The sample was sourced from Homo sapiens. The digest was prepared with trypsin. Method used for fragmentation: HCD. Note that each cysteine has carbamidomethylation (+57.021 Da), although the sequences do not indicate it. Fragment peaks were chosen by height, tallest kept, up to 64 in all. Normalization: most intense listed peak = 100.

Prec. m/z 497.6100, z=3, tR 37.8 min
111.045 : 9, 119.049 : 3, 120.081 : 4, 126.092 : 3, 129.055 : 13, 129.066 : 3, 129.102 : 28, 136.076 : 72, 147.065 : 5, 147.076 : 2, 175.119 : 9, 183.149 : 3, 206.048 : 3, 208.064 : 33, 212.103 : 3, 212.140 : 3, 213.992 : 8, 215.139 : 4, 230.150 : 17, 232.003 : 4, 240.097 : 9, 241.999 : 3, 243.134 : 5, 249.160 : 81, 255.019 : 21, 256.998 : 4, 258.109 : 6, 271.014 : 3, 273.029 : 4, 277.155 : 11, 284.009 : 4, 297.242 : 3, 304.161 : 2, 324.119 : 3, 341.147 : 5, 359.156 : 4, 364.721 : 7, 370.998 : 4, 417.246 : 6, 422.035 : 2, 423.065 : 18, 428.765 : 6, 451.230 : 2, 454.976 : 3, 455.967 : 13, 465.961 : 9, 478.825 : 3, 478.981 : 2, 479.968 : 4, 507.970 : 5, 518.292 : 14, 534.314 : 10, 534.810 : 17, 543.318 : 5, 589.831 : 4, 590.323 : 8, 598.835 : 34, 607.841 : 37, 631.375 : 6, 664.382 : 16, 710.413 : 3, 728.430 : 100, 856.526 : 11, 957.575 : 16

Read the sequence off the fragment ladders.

In neutral form, the 3+ precursor at m/z 497.6100 has a mass of 1489.808 Da.

The y-ion series, read from the C-terminus, with a start of 19.018 (water plus a proton):
y1 175.119: +156.101 = R
y2 304.161: +129.042 = E
y3 417.246: +113.085 = L/I
y4 518.292: +101.046 = T
y5 631.375: +113.083 = L/I
y6 728.430: +97.055 = P
y7 856.526: +128.096 = K
y8 957.575: +101.049 = T
How far from the last y ion to MH+? 533.24 = a gap, left open

These steps get as far as [533.24 Da]TKPLTLER, leaving the gaps open. Any L could be I.

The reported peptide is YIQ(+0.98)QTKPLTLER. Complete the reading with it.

533.24 = YIQ(+0.98)Q (calculated 533.249)
Total: 1489.814 Da calculated, 1489.808 Da from the precursor.

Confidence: probable, 95%
Peaks accounted for: 175.119 is y1 +R, 304.161 is y2 +E, 417.246 is y3 +L, 518.292 is y4 +T, 631.375 is y5 +L, 728.430 is y6 +P, 364.721 is y6++, 856.526 is y7 +K, 428.765 is y7++, 957.575 is y8 +T, 543.318 is y9++ +Q, 607.841 is y10++ +Q(+0.98), 664.382 is y11++ +I, 277.155 is b2 +YI, 710.413 is y6-H2O, 534.314 is y9-H2O++, 534.810 is y9-NH3++, 598.835 is y10-H2O++, 249.160 is a2, 212.140 is TK-H2O internal, 215.139 is LT internal, 230.150 is TK internal, 243.134 is IQ(+0.98) internal, 258.109 is Q(+0.98)Q internal, 341.147 is Q(+0.98)QT-H2O internal, 359.156 is Q(+0.98)QT internal, 136.076 is Y immonium